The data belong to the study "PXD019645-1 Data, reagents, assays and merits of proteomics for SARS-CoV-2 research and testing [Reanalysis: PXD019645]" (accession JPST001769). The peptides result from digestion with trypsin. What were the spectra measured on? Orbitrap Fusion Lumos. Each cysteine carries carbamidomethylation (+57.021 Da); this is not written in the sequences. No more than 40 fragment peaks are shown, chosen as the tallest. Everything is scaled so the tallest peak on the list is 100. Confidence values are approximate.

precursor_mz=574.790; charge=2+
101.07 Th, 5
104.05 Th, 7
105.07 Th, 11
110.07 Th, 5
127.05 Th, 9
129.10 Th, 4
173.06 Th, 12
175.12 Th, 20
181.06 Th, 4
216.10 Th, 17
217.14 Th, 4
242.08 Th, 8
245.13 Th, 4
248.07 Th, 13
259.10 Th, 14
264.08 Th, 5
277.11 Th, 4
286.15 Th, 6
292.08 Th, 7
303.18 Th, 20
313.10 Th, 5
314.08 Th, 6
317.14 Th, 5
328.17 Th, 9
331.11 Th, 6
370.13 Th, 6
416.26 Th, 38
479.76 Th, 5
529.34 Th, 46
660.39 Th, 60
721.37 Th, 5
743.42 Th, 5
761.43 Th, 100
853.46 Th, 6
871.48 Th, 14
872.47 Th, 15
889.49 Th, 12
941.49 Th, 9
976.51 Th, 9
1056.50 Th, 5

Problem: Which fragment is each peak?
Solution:
175.12	y1+ +R
303.18	y2+ +Q
416.26	y3+ +L
529.34	y4+ +L
660.39	y5+ +M
761.43	y6+ +T
889.49	y7+ +Q
173.06	b2+ +GD
286.15	y2-NH3+
743.42	y6-H2O+
871.48	y7-H2O+
872.47	y7-NH3+
479.76	y8-H2O++
242.08	b3-H2O+
370.13	b4-H2O+
216.10	int SQ
217.14	int ML-CO
245.13	int ML
317.14	int SQT
101.07	immonium Q
104.05	immonium M

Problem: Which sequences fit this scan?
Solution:
1. GDSQTMLLQR: firm, 99%

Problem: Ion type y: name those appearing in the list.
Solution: y1, y2, y3, y4, y5, y6 and y7.

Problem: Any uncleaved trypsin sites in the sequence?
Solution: No.

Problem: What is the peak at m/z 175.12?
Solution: Identity of m/z 175.12: y1+ - the last residue (R), charge 1+.